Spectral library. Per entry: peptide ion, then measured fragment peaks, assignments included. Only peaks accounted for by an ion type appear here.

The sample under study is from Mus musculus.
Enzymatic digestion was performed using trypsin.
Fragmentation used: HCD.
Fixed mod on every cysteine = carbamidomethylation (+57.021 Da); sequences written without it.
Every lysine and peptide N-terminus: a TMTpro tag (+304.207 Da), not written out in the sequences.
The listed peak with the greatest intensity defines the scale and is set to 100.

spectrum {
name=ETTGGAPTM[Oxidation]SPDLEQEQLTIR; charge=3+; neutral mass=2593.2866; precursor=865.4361
m/z|rel_int %|annotation
171.113|5.3|int. PT-CO
175.119|12.1|y1
181.097|6.2|int. PT-H2O
185.092|3.3|int. SP
199.108|4.5|int. PT
213.087|8.8|int. PD
235.075|3.2|int. M[Oxidation]S
288.203|5.3|y2
300.119|3.4|int. SPD
326.171|3.5|int. PDL
328.132|6.7|int. PTM[Oxidation]-H2O
346.143|4.0|int. PTM[Oxidation]
389.250|12.3|y3
433.175|5.7|int. PTM[Oxidation]S
434.257|6.8|b1
502.335|6.8|y4
535.305|4.3|b2
630.393|10.0|y5
636.352|5.5|b3
645.254|3.3|int. PTM[Oxidation]SPD
671.353|8.3|y11++
693.374|5.5|b4
750.395|32.1|b5
759.436|11.7|y6
793.437|20.0|a6
821.432|100.0|b6
887.434|4.0|y15++
887.494|17.7|y7
887.939|5.9|y15++ isotope
1016.536|17.8|y8
1019.533|8.4|b8
1129.620|14.3|y9
1166.568|4.9|b9
1244.648|8.7|y10
1253.602|7.2|b10
1341.701|44.5|y11
1428.735|19.1|y12
1511.771|3.4|y13-CH4SO
}
Conf.: very strong, 99%

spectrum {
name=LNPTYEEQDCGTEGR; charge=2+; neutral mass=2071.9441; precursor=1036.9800
m/z|rel_int %|annotation
175.119|14.2|y1
232.140|41.2|y2
305.214|31.3|cleaved tag
390.303|35.9|a1
418.298|93.9|b1
504.347|14.6|a2
532.341|98.7|b2
679.282|100.0|y6
730.440|14.6|b4
794.310|11.6|y7
893.505|13.1|b5
922.366|20.3|y8
1051.409|16.2|y9
1052.411|17.3|y9 isotope
1180.448|12.2|y10
1343.516|12.3|y11
1394.681|11.4|b9
1541.620|34.8|y13
1638.644|14.3|y14-NH3
1655.656|15.3|y14
}
Conf.: very strong, 99%